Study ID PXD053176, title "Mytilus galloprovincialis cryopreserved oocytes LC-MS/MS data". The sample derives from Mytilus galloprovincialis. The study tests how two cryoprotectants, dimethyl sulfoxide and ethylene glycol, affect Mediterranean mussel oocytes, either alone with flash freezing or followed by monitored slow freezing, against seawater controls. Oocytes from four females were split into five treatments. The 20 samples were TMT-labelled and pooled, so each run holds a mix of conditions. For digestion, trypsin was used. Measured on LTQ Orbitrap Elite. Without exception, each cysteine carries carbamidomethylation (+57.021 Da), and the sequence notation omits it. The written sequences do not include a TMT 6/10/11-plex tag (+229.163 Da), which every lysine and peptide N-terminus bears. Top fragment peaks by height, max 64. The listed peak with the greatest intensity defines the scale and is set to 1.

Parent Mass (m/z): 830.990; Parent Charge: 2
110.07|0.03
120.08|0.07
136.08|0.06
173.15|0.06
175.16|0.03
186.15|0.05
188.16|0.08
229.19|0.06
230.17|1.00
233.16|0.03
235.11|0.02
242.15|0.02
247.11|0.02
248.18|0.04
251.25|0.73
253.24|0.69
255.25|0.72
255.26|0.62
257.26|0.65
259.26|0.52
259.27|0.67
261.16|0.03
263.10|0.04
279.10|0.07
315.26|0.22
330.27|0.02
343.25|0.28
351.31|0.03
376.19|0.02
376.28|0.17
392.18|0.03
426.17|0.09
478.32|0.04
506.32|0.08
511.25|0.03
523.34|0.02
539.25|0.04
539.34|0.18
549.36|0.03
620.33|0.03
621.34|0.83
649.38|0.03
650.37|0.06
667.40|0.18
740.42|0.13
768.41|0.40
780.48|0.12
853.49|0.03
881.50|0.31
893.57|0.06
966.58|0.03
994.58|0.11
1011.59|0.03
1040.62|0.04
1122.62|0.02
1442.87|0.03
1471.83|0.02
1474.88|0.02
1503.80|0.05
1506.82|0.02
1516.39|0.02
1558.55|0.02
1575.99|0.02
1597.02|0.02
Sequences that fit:
* LYDFLIQYK	99%
Elemental formula: C76[13C]8H127N13[15N]2O19
Theoretical neutral mass: 1659.9642 Da
Backbone bonds with an ion: 8 of 8
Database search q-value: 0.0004
Residues whose order the peaks leave open: none
Fragment assignments:
- immonium F, 120.08
- immonium Y, 136.08
- tag ion, 230.17
- a1, 315.26
- b1, 343.25
- DFL internal, 376.19
- y1, 376.28
- YDF internal, 426.17
- a2, 478.32
- b2, 506.32
- YDFL internal, 539.25
- y2, 539.34
- b3, 621.34
- y3-H2O, 649.38
- y3-NH3, 650.37
- y3, 667.40
- a4, 740.42
- b4, 768.41
- y4, 780.48
- b5, 881.50
- y5, 893.57
- b6, 994.58